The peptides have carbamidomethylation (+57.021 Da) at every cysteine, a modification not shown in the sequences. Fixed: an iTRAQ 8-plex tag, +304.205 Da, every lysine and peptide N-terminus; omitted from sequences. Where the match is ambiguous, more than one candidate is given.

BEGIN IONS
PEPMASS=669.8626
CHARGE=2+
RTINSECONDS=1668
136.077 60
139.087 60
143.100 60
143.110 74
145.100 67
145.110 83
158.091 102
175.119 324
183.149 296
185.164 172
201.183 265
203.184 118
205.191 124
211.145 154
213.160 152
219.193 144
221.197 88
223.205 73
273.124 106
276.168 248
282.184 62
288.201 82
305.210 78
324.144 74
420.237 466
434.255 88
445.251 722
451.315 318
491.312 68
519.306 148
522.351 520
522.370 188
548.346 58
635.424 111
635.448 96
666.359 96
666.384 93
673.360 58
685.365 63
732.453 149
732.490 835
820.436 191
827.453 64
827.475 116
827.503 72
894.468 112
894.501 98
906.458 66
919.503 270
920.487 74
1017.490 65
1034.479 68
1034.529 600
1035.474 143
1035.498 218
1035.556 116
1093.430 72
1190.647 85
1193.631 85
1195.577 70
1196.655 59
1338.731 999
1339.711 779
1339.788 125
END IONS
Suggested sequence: DVFIDGGGVR (high)
PTMs: only the fixed ones
Formula: C52[13C]7H95N16[15N]O18
Calculated monoisotopic mass: 1337.7246 Da
Intensity explained: 31%
Backbone bonds with an ion: 5 of 9
Protein: Queuosine 5'-phosphate N-glycosylase/hydrolase (C9orf64, A0ABI7WK26)
Observed mass: 1337.711 Da
Order not fixed by the main ion series: I4-D5, G6-V9
Labelled peaks: [(158.091, "y1-NH3"), (175.119, "y1"), (305.210, "intact tag"), (420.237, "b1"), (445.251, "y5"), (491.312, "a2"), (519.306, "b2"), (666.384, "b3"), (673.360, "y7"), (820.436, "y8"), (894.501, "b5"), (919.503, "y9"), (1338.731, "parent")]

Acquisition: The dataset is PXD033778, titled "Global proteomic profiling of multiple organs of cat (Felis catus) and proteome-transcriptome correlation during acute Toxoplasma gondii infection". The sample was sourced from Felis catus. The proteins had been digested by trypsin. The peptides were measured on TripleTOF 5600.